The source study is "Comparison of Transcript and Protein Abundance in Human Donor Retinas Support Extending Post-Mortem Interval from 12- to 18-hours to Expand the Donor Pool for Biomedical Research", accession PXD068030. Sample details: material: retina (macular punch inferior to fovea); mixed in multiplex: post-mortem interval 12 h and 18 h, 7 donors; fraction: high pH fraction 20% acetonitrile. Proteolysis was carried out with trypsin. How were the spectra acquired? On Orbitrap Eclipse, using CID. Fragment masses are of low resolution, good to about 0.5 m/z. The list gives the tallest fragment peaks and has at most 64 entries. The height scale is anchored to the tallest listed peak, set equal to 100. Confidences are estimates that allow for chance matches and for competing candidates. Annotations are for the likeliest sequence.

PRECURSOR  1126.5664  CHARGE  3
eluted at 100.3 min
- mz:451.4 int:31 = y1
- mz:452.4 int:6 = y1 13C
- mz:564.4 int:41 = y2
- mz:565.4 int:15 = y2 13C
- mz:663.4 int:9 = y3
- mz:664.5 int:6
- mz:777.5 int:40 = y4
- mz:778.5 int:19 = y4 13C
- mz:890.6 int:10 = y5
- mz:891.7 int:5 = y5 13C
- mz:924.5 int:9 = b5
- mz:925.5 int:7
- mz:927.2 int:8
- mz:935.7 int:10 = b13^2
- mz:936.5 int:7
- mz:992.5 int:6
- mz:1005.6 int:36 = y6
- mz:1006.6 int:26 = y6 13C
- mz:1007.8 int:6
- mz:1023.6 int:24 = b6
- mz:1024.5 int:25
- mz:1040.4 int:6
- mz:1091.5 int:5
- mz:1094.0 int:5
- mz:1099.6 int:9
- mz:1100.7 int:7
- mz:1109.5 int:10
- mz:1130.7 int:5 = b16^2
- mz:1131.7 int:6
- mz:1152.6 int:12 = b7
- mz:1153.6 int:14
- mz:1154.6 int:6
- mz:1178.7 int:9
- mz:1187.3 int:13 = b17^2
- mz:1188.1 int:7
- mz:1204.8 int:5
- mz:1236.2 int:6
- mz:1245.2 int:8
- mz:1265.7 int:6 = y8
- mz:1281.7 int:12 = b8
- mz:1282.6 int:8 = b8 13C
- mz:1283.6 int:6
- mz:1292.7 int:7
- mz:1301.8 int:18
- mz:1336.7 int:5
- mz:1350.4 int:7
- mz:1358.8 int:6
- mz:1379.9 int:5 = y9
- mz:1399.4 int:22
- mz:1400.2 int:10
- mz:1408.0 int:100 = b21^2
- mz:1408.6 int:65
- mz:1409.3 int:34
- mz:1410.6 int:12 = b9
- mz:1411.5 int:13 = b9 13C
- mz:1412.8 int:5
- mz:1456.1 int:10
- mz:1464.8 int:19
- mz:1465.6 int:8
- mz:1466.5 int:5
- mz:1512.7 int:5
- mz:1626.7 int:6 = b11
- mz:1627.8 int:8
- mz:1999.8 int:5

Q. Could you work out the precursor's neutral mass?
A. The expression (m/z − 1.00728) × 3 evaluates to 3376.677 Da.

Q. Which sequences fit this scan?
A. {"(+304.21)-VDEEFVEEETDNEENFIDLNVLK(+304.21)": "firm, 99%"}

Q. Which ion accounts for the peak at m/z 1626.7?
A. The m/z 1626.7 peak is b11, meaning the first 11 residues (VDEEFVEEETD), charge 1+.

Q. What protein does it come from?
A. Intraflagellar transport protein 57 homolog (IFT57, Q9NWB7), residues 190 to 212.

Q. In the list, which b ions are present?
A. b5, b6, b7, b8, b9, b11, b13, b16, b17 and b21.

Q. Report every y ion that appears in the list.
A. y1, y2, y3, y4, y5, y6, y8 and y9.